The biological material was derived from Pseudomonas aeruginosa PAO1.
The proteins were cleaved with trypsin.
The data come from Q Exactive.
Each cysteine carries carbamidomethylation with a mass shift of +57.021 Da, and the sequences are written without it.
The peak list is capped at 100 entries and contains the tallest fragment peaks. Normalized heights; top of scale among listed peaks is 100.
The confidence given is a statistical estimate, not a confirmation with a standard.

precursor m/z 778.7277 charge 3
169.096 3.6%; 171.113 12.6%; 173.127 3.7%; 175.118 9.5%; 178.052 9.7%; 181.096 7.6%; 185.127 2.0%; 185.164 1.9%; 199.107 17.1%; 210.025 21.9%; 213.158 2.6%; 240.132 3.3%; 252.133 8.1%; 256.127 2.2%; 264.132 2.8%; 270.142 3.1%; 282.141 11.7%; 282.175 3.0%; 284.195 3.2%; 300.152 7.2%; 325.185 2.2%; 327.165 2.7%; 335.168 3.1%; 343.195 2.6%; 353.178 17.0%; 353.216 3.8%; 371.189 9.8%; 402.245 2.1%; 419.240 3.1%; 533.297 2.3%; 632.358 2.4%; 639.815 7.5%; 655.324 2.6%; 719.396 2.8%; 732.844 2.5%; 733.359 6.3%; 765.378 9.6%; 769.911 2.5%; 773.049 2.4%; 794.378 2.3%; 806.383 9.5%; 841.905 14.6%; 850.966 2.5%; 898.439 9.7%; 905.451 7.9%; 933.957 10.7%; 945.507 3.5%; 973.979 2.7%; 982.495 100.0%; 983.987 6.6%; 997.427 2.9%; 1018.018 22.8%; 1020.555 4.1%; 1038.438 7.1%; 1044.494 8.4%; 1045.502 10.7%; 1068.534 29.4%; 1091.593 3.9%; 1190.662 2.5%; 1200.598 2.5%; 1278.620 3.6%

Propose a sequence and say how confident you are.
- TPTAPALAFGEERLDYAELNR | 99%

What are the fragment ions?
- 175.118: y1
- 402.245: y3
- 765.378: y6
- 1278.620: y10
- 639.815: y10 2+
- 732.844: y12 2+
- 806.383: y13 2+
- 841.905: y14 2+
- 898.439: y15 2+
- 933.957: y16 2+
- 982.495: y17 2+
- 1018.018: y18 2+
- 1068.534: y19 2+
- 199.107: b2
- 300.152: b3
- 371.189: b4
- 973.979: y17-NH3 2+
- 181.096: b2-H2O
- 282.141: b3-H2O
- 353.178: b4-H2O
- 171.113: a2
- 343.195: a4
- 773.049: prec-NH3 3+
- 169.096: int. AP
- 185.127: int. AL
- 240.132: int. APA
- 252.133: int. PTA-H2O
- 270.142: int. PTA
- 353.216: int. APAL

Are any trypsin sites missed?
It contains 1, located after R13.

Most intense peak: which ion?
Peak at m/z 982.495, assigned y17 2+: the last 17 residues (PALAFGEERLDYAELNR), charge 2+.

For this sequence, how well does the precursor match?
Error -1.7 ppm vs. calculated m/z 778.7290.